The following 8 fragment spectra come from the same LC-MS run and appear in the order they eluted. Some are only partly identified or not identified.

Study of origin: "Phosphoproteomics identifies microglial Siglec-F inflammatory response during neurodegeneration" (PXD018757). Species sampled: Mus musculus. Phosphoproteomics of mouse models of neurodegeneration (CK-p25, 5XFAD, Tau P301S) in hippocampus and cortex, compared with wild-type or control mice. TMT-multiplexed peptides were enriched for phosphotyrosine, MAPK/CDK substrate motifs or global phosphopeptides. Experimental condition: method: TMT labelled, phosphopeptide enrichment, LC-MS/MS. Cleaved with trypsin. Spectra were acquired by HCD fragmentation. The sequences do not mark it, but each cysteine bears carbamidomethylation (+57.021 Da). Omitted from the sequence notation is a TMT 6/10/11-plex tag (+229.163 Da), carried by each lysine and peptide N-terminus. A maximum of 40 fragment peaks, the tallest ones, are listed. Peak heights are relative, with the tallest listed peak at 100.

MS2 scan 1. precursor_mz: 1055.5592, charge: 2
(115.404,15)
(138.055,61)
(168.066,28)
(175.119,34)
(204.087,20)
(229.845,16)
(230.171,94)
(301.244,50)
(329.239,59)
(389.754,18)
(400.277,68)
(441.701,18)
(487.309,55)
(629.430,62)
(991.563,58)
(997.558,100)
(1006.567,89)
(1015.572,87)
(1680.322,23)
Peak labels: 175.119 y1+; 629.430 y3+; 329.239 b1+; 400.277 b2+; 487.309 b3+; 301.244 a1+; 1006.567 p-H3PO4++; 230.171 whole tag
Call: VASPSQGQVGSSS(ph)PKR
Confidence: 0.65
Other possibilities: VASPS(ph)QGQVGSSSPKR (0.10); VASPSQGQVGS(ph)SSPKR (0.05); VASPSQGQVGSS(ph)SPKR (0.05)
Too few site-determining ions to place the modification firmly.
Protein match: Plakophilin-4 (Pkp4, Q68FH0) | Protein's organism: Mus musculus | Observed mass: 2109.104 Da

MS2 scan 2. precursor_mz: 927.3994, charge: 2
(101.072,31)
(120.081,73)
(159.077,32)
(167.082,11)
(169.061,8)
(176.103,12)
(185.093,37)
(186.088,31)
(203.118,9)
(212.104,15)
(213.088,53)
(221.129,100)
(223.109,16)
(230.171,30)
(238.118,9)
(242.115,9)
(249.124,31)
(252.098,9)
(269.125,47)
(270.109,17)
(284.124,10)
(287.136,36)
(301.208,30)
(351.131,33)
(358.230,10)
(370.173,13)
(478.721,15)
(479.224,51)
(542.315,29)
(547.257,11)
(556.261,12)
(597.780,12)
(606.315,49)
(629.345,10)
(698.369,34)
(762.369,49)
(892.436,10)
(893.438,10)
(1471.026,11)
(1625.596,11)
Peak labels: 223.109 y2+; 301.208 b1+; 358.230 b2+; 606.315 b4+; 542.315 b4-CH4SO+; 629.345 b5-CH4SO+; 762.369 b6-H3PO4+; 269.125 internal-TGQ-H2O; 284.124 internal-PDA; 287.136 internal-TGQ; 101.072 imm. Q; 120.081 imm. F; 230.171 whole tag
Call: AGM(ox)TSS(ph)PDATTGQTFG
Confidence: 0.75
Other possibilities: AGM(ox)TS(ph)SPDATTGQTFG (0.10)
Too few site-determining ions to place the modification firmly.
Observed mass: 1852.784 Da

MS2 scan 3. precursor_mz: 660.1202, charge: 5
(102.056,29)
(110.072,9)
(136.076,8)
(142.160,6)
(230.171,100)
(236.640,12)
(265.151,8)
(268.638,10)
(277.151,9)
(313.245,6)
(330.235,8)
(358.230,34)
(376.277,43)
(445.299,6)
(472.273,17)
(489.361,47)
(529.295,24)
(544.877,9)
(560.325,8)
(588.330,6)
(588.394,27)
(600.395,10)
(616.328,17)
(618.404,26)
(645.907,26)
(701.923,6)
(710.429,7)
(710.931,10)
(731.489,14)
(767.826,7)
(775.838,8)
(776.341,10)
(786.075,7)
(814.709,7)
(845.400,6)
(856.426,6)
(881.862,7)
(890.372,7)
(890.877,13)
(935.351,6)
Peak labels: 376.277 y1+; 489.361 y2+; 618.404 y3+; 731.489 y4+; 544.877 y5++; 588.394 y6++; 645.907 y7++; 710.429 y8++; 358.230 b1+; 472.273 b2+; 529.295 b3+; 616.328 b4+; 845.400 b6+; 600.395 y3-H2O+; 775.838 b12-H3PO4++; 890.372 b14-H3PO4++; 330.235 a1+; 588.330 a4+; 445.299 internal-SK; 560.325 internal-DSK; 102.056 imm. E; 136.076 imm. Y; 230.171 whole tag; 710.931 y8++ isotope; 776.341 b12-H3PO4++ isotope; 890.877 b14-H3PO4++ isotope
Call: QNGSNDSDRYS(ph)DNDEDSKIELK
Confidence: 0.50
Other possibilities: QNGSNDS(ph)DRYSDNDEDSKIELK (0.45)
Too few site-determining ions to place the modification firmly.
Protein match: Lamina-associated polypeptide 2, isoforms beta/delta/epsilon/gamma (Tmpo, Q61029) | Protein's organism: Mus musculus | Observed mass: 3295.565 Da

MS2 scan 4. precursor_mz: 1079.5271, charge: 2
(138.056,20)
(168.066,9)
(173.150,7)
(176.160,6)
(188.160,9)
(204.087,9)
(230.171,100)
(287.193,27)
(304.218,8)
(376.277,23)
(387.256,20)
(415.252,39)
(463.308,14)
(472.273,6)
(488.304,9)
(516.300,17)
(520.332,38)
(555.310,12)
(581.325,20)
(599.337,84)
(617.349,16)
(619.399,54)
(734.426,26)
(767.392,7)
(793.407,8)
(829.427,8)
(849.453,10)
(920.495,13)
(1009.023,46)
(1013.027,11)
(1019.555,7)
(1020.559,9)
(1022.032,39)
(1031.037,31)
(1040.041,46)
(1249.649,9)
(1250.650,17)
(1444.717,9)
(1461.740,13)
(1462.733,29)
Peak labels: 376.277 y1+; 463.308 y2+; 520.332 y3+; 619.399 y4+; 734.426 y5+; 849.453 y6+; 920.495 y7+; 1019.555 y8+; 1249.649 y10+; 1461.740 y12+; 287.193 b1+; 415.252 b2+; 516.300 b3+; 1444.717 y12-NH3+; 599.337 b4-H3PO4+; 387.256 a2+; 488.304 a3+; 230.171 whole tag
Call: GQTT(ph)PDTEVADDVGSK
Confidence: 0.55
Other possibilities: GQTTPDT(ph)EVADDVGSK (0.45)
Too few site-determining ions to place the modification firmly.
Protein match: Dystrophin-related protein 2 (Drp2, Q05AA6) | Protein's organism: Mus musculus | Observed mass: 2157.040 Da

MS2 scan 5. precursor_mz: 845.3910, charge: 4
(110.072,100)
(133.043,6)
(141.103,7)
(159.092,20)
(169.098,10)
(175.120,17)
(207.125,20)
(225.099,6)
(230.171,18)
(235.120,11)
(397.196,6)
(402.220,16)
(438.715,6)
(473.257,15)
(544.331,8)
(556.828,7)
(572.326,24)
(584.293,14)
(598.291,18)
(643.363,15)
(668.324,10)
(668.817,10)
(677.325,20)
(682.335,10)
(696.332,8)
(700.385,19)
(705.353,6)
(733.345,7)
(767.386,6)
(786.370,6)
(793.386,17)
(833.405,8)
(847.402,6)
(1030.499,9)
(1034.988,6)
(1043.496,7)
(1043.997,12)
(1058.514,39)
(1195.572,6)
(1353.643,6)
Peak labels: 175.120 y1+; 402.220 b2+; 473.257 b3+; 572.326 b4+; 643.363 b5+; 700.385 b6+; 1058.514 b9+; 1195.572 b10+; 598.291 b10++; 682.335 b12++; 767.386 b14++; 847.402 b15++; 1030.499 y9-H3PO4+; 1353.643 y12-H3PO4+; 677.325 y12-H3PO4++; 1043.496 y19-H3PO4++; 544.331 a4+; 141.103 internal-PA-CO; 169.098 internal-PA; 207.125 internal-HP-CO; 235.120 internal-HP; 110.072 imm. H; 133.043 imm. C(cam); 159.092 imm. W; 230.171 whole tag; 1043.997 y19-H3PO4++ isotope
Call: GDAVAGWGDHPALGCPHPPEDDS(ph)SLRAER
Confidence: 0.45
Other possibilities: GDAVAGWGDHPALGCPHPPEDDSS(ph)LRAER (0.45)
Too few site-determining ions to place the modification firmly.
Protein match: Serine/threonine-protein kinase LMTK3 (Lmtk3, Q5XJV6) | Protein's organism: Mus musculus | Observed mass: 3377.535 Da

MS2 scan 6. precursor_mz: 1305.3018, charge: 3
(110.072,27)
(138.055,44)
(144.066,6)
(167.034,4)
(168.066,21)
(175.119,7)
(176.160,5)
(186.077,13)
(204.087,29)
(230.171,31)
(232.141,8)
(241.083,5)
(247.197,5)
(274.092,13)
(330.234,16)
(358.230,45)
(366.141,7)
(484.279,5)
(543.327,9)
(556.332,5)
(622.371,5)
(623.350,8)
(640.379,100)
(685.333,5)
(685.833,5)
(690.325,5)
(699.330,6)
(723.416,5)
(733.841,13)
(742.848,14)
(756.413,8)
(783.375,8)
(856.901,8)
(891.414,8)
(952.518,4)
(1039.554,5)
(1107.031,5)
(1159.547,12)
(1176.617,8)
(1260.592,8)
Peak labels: 175.119 y1+; 232.141 y2+; 543.327 y5+; 640.379 y6+; 358.230 b1+; 556.332 b3+; 756.413 b5+; 1159.547 b10+; 1260.592 b11+; 699.330 b12++; 742.848 b13++; 856.901 b15++; 1107.031 b20++; 622.371 y6-H2O+; 623.350 y6-NH3+; 723.416 y7-H3PO4+; 952.518 y10-H3PO4+; 1039.554 y11-H3PO4+; 1176.617 y12-H3PO4+; 685.333 y13-H2O++; 685.833 y13-NH3++; 690.325 b12-H2O++; 733.841 b13-H2O++; 783.375 b14-H2O++; 891.414 b16-H2O++; 330.234 a1+; 110.072 imm. H; 230.171 whole tag
Call: QPTAEGSGSDTHSVESLTAQNLSLHSGTAT(ph)PPLTGR
Confidence: 0.85
Other possibilities: none in contention
Elemental formula: C157[13C]4H263N47[15N]O63P | Calculated monoisotopic mass: 3912.8694 Da | Matched intensity: 71% | Observed mass: 3912.884 Da | Residues whose order the peaks leave open: P2-T3, A4-E5, G6-D10, V14-E15, S16-Q20, N21-T30, P32-T34

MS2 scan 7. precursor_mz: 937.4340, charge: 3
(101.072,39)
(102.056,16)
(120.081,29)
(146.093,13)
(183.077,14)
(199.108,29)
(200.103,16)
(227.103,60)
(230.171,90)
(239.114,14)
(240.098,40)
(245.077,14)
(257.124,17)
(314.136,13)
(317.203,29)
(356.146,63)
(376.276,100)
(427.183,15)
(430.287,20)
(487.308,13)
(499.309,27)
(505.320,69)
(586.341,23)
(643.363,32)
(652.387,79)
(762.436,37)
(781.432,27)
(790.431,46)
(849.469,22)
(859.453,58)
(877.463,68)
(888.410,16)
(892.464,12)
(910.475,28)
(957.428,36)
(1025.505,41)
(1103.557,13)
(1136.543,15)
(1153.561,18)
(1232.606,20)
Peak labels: 376.276 y1+; 505.320 y2+; 652.387 y3+; 781.432 y4+; 910.475 y5+; 1025.505 y6+; 1153.561 y7+; 317.203 b1+; 430.287 b2+; 888.410 b6+; 487.308 y2-H2O+; 892.464 y5-H2O+; 1136.543 y7-NH3+; 499.309 b3-H3PO4+; 586.341 b4-H3PO4+; 643.363 b5-H3PO4+; 790.431 b6-H3PO4+; 877.463 b7-H3PO4+; 957.428 b7-H2O+; 1103.557 b9-H3PO4+; 1232.606 b10-H3PO4+; 199.108 internal-PE-CO; 200.103 internal-AQ; 227.103 internal-PE; 245.077 internal-DE; 257.124 internal-QQ; 314.136 internal-SPE; 356.146 internal-PEE; 427.183 internal-PEEA; 101.072 imm. Q; 102.056 imm. E; 120.081 imm. F; 230.171 whole tag
Call: SLS(ph)SGFSPEEAQQQDEEFEK
Confidence: 0.65
Other possibilities: SLSS(ph)GFSPEEAQQQDEEFEK (0.30)
Too few site-determining ions to place the modification firmly.
Protein match: 182 kDa tankyrase-1-binding protein (Tnks1bp1, P58871) | Protein's organism: Mus musculus | Observed mass: 2809.280 Da

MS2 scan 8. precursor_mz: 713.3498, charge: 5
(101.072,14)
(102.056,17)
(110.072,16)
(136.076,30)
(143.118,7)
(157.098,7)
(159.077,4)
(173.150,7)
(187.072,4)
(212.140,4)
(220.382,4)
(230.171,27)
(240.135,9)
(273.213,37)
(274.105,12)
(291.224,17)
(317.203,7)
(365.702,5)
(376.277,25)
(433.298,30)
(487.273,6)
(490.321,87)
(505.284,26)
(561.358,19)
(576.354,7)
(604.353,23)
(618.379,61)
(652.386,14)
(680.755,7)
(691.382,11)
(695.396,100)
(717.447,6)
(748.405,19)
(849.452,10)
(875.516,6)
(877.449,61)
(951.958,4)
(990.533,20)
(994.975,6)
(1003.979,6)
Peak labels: 376.277 y1+; 433.298 y2+; 490.321 y3+; 561.358 y4+; 618.379 y5+; 717.447 y6+; 875.516 y8+; 317.203 b1+; 505.284 b3+; 604.353 b4+; 691.382 b5+; 748.405 b6+; 877.449 b7+; 990.533 b8+; 487.273 b3-H2O+; 994.975 b17-H3PO4++; 576.354 a4+; 849.452 a7+; 157.098 internal-VG; 159.077 internal-GT; 187.072 internal-GE; 274.105 internal-SGE; 101.072 imm. Q; 102.056 imm. E; 110.072 imm. H; 136.076 imm. Y; 230.171 whole tag
Call: STSVSGEIYT(ph)LEHNDGSQSDTAVGTVGAGGK
Confidence: 0.30
Other possibilities: STSVSGEIYTLEHNDGS(ph)QSDTAVGTVGAGGK (0.25); STSVSGEIYTLEHNDGSQS(ph)DTAVGTVGAGGK (0.25); STSVSGEIYTLEHNDGSQSDT(ph)AVGTVGAGGK (0.15)
Too few site-determining ions to place the modification firmly.
Protein match: Regulating synaptic membrane exocytosis protein 1 (Rims1, Q99NE5) | Protein's organism: Mus musculus | Observed mass: 3561.713 Da